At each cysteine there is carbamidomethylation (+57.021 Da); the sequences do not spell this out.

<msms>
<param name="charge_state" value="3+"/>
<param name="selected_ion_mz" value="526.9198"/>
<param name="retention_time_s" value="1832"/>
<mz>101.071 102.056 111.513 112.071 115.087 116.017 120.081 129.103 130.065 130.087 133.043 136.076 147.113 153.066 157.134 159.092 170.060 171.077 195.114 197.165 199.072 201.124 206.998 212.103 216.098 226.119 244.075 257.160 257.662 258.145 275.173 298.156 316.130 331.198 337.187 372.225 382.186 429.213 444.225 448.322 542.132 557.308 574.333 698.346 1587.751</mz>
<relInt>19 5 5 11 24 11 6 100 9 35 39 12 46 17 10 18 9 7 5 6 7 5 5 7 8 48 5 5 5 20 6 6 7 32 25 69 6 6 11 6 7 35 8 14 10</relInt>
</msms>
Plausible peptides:
1) KWELCM[Oxidation]QTNPQK (highly likely)
Modifications: oxidation on M6; Elemental formula: C67H107N19O21S2; Precursor error: +2.9 ppm; Cleavages seen: 5 of 11; Observed mass: 1577.738 Da; Residues the ladder does not order: K1-E3, C5-N9
Interpreted peaks: {"y1-H2O": 129.10, "y3": 372.23, "y1": 147.11, "imm. C(cam)": 133.04, "b4": 557.31, "y1-NH3": 130.09, "y2-NH3": 258.15, "imm. Q": 101.07, "imm. W": 159.09, "y6-NH3": 698.35, "b3": 444.23, "y2": 275.17, "b2-NH3": 298.16, "int. WEL": 429.21, "imm. E": 102.06, "y2-H2O": 257.16}

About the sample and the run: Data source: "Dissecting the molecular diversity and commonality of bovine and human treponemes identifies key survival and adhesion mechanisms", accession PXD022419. Experimental condition: organism: Treponema pedis; material: cell pellet. Enzyme used for proteolysis: trypsin. For these measurements the instrument was Q Exactive.